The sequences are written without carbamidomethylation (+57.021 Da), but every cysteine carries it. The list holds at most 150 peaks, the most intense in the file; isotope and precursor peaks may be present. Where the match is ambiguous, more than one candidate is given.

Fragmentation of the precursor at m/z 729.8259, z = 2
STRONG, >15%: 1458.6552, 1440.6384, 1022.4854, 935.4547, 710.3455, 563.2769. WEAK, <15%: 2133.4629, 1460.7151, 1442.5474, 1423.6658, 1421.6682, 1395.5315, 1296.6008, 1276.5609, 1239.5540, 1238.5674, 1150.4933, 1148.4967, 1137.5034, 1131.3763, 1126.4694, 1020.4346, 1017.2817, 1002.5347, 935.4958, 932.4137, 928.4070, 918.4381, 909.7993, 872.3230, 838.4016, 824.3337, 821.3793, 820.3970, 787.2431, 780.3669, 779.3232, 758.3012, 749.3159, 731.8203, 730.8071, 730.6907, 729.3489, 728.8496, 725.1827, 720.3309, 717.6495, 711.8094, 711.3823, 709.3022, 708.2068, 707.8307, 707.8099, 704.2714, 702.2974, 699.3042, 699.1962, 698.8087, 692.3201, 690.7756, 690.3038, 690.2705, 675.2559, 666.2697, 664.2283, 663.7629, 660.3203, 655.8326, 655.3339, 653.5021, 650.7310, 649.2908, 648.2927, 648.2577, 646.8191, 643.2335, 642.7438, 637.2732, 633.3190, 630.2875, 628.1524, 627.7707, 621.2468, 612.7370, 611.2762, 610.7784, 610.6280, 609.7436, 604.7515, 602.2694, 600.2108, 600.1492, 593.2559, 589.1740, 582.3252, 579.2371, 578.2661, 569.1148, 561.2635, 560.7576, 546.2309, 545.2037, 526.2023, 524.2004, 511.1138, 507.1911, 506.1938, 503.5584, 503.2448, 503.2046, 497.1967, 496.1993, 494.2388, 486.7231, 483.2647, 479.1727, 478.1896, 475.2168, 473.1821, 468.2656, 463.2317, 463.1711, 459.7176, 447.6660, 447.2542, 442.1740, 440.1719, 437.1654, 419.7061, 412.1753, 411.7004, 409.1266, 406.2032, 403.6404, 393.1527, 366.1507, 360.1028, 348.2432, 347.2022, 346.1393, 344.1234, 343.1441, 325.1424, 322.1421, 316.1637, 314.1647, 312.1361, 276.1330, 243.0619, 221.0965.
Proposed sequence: YGTDSPQFTDATR, probability 99%
Mods: none
Calculated mass: 1457.6423 Da
Mass error: -3.5 ppm
Intensity explained: 43%
Bonds covered: 9 of 12
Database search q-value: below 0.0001
Order not shown by the fragments: T9-D10, A11-R13
Peak assignments: y8 at 935.4547, y9 at 1022.4854, y5 at 563.2769, y6 at 710.3455, y10 at 1137.5034, b5 at 524.2004, b4 at 437.1654, y7 at 838.4016, y8-NH3 at 918.4381, y3 at 347.2022, y11-H2O²⁺ at 610.7784, b7 at 749.3159, y11 at 1238.5674, y7²⁺ at 419.7061, QF internal at 276.1330, y12²⁺ at 648.2927, y7-H2O at 820.3970, b6 at 621.2468, b5-H2O at 506.1938, y7-NH3 at 821.3793, a6 at 593.2559, y8-NH3²⁺ at 459.7176, y11-H2O²⁺+i at 611.2762, a5 at 496.1993, b3 at 322.1421

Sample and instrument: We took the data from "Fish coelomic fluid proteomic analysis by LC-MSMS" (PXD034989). Protein digestion was performed with trypsin. Data were collected on timsTOF Pro.